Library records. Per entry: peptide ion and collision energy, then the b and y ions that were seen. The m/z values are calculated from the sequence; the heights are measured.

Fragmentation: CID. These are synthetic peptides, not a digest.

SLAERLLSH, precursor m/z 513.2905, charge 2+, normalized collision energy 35
* 156.077 | 28 [y1]
* 201.123 | 14 [b2]
* 235.142 | 1 [y4^2]
* 243.109 | 38 [y2]
* 272.160 | 4 [b3]
* 279.156 | 1 [b5^2]
* 313.193 | 1 [y5^2]
* 335.698 | 1 [b6^2]
* 356.193 | 8 [y3]
* 377.714 | 3 [y6^2]
* 392.240 | 1 [b7^2]
* 401.203 | 2 [b4]
* 413.233 | 37 [y7^2]
* 435.756 | 1 [b8^2]
* 469.775 | 16 [y8^2]
* 557.304 | 10 [b5]
* 625.378 | 16 [y5]
* 670.388 | 18 [b6]
* 754.421 | 16 [y6]
* 783.472 | 100 [b7]
* 825.458 | 53 [y7]
* 870.504 | 85 [b8]
* 938.542 | 1 [y8]

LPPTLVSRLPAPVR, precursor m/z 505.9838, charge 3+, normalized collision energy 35
* 175.119 | 1 [y1]
* 186.124 | 1 [y3^2]
* 211.144 | 6 [b2]
* 270.169 | 1 [y5^2]
* 274.187 | 1 [y2]
* 308.197 | 1 [b3]
* 371.240 | 1 [y3]
* 409.245 | 1 [b4]
* 432.769 | 3 [b8^2]
* 442.277 | 1 [y4]
* 448.277 | 2 [y8^2]
* 489.311 | 13 [b9^2]
* 497.811 | 6 [y9^2]
* 522.329 | 1 [b5]
* 539.330 | 7 [y5]
* 554.353 | 1 [y10^2]
* 573.356 | 1 [b11^2]
* 604.877 | 1 [y11^2]
* 621.397 | 1 [b6]
* 652.414 | 1 [y6]
* 653.404 | 100 [y12^2]
* 671.416 | 1 [b13^2]
* 701.930 | 5 [y13^2]
* 708.429 | 1 [b7]
* 808.515 | 1 [y7]
* 864.530 | 1 [b8]
* 895.547 | 1 [y8]
* 977.614 | 1 [b9]
* 994.616 | 1 [y9]
* 1074.667 | 1 [b10]
* 1145.704 | 1 [b11]
* 1242.757 | 1 [b12]

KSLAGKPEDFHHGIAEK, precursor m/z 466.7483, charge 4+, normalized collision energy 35
* 147.113 | 3 [y1]
* 165.113 | 1 [b3^2]
* 174.100 | 1 [y3^2]
* 216.134 | 1 [b2]
* 228.146 | 1 [b7^3]
* 229.142 | 1 [b5^2]
* 230.642 | 1 [y4^2]
* 259.153 | 1 [y5^2]
* 264.477 | 1 [y7^3]
* 271.161 | 1 [b8^3]
* 276.155 | 1 [y2]
* 293.190 | 2 [b6^2]
* 309.503 | 1 [b9^3]
* 313.500 | 1 [y8^3]
* 327.682 | 17 [y6^2]
* 329.218 | 2 [b3]
* 347.193 | 2 [y3]
* 358.526 | 1 [b10^3]
* 394.856 | 2 [y10^3]
* 396.212 | 4 [y7^2]
* 400.255 | 3 [b4]
* 404.212 | 4 [b11^3]
* 406.237 | 1 [b8^2]
* 449.898 | 8 [b12^3]
* 457.277 | 17 [b5]
* 468.905 | 1 [b13^3]
* 469.746 | 5 [y8^2]
* 469.905 | 5 [y12^3]
* 488.913 | 3 [y13^3]
* 506.600 | 3 [b14^3]
* 512.592 | 13 [y14^3]
* 517.298 | 15 [y5]
* 527.259 | 5 [y9^2]
* 530.279 | 4 [b15^3]
* 537.285 | 1 [b10^2]
* 573.293 | 27 [b16^3]
* 579.297 | 100 [y16^3]
* 585.372 | 7 [b6]
* 591.781 | 4 [y10^2]
* 605.814 | 17 [b11^2]
* 640.307 | 32 [y11^2]
* 654.357 | 10 [y6]
* 674.344 | 1 [b12^2]
* 682.425 | 1 [b7]
* 702.855 | 1 [b13^2]
* 704.354 | 1 [y12^2]
* 759.397 | 1 [b14^2]
* 791.416 | 1 [y7]
* 794.915 | 1 [b15^2]
* 811.467 | 1 [b8]
* 859.436 | 1 [b16^2]
* 868.442 | 1 [y16^2]
* 926.494 | 1 [b9]
* 938.484 | 1 [y8]
* 1053.511 | 1 [y9]
* 1073.563 | 1 [b10]
* 1279.607 | 1 [y11]

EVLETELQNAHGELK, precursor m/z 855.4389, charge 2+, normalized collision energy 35
* 260.197 | 14 [y2]
* 342.202 | 10 [b3]
* 384.704 | 1 [y7^2]
* 389.239 | 5 [y3]
* 446.261 | 54 [y4]
* 471.245 | 10 [b4]
* 505.275 | 2 [y9^2]
* 572.293 | 8 [b5]
* 583.320 | 58 [y5]
* 620.320 | 24 [y11^2]
* 632.812 | 1 [b11^2]
* 654.357 | 38 [y6]
* 661.323 | 2 [b12^2]
* 684.841 | 33 [y12^2]
* 701.335 | 18 [b6]
* 725.844 | 5 [b13^2]
* 741.383 | 83 [y13^2]
* 768.400 | 93 [y7]
* 782.386 | 7 [b14^2]
* 790.918 | 48 [y14^2]
* 814.419 | 17 [b7]
* 896.458 | 71 [y8]
* 942.478 | 9 [b8]
* 1009.543 | 100 [y9]
* 1056.521 | 7 [b9]
* 1127.558 | 19 [b10]
* 1138.585 | 60 [y10]
* 1239.633 | 89 [y11]
* 1264.617 | 49 [b11]
* 1321.638 | 10 [b12]
* 1368.675 | 32 [y12]
* 1450.681 | 41 [b13]
* 1481.759 | 11 [y13]
* 1563.765 | 27 [b14]
* 1580.828 | 1 [y14]

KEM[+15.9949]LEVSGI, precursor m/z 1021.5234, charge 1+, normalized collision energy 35
* 375.224 | 1 [y4]
* 405.180 | 2 [b3]
* 504.266 | 2 [y5]
* 518.264 | 7 [b4]
* 617.350 | 4 [y6]
* 647.307 | 26 [b5]
* 746.375 | 100 [b6]
* 764.386 | 5 [y7]
* 833.407 | 53 [b7]
* 890.429 | 32 [b8]
* 893.428 | 5 [y8]

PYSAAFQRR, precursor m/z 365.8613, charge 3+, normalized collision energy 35
* 166.114 | 1 [y2^2]
* 175.119 | 2 [y1]
* 230.143 | 1 [y3^2]
* 261.123 | 8 [b2]
* 303.677 | 1 [y4^2]
* 331.220 | 1 [y2]
* 339.196 | 2 [y5^2]
* 348.155 | 3 [b3]
* 374.714 | 2 [y6^2]
* 418.230 | 100 [y7^2]
* 459.279 | 1 [y3]
* 461.233 | 1 [b8^2]
* 499.762 | 84 [y8^2]
* 606.347 | 1 [y4]
* 637.298 | 1 [b6]
* 748.421 | 1 [y6]

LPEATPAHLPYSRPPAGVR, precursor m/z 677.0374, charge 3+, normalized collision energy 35
* 211.144 | 19 [b2]
* 250.153 | 1 [y5^2]
* 274.187 | 1 [y2]
* 331.209 | 2 [y3]
* 340.187 | 37 [b3]
* 402.246 | 2 [y4]
* 409.214 | 4 [b8^2]
* 411.224 | 33 [b4]
* 420.246 | 5 [y8^2]
* 465.756 | 2 [b9^2]
* 499.299 | 1 [y5]
* 501.778 | 2 [y9^2]
* 512.271 | 92 [b5]
* 514.282 | 3 [b10^2]
* 550.304 | 100 [y10^2]
* 595.814 | 27 [b11^2]
* 596.352 | 48 [y6]
* 609.324 | 23 [b6]
* 639.330 | 15 [b12^2]
* 675.375 | 1 [y12^2]
* 680.361 | 1 [b7]
* 710.894 | 55 [y13^2]
* 717.380 | 33 [b13^2]
* 752.453 | 3 [y7]
* 765.907 | 2 [b14^2]
* 814.433 | 1 [b15^2]
* 817.420 | 25 [b8]
* 839.485 | 4 [y8]
* 930.504 | 28 [b9]
* 1002.548 | 2 [y9]
* 1027.557 | 1 [b10]
* 1099.601 | 7 [y10]
* 1190.620 | 1 [b11]
* 1212.685 | 1 [y11]
* 1349.744 | 1 [y12]
* 1517.833 | 1 [y14]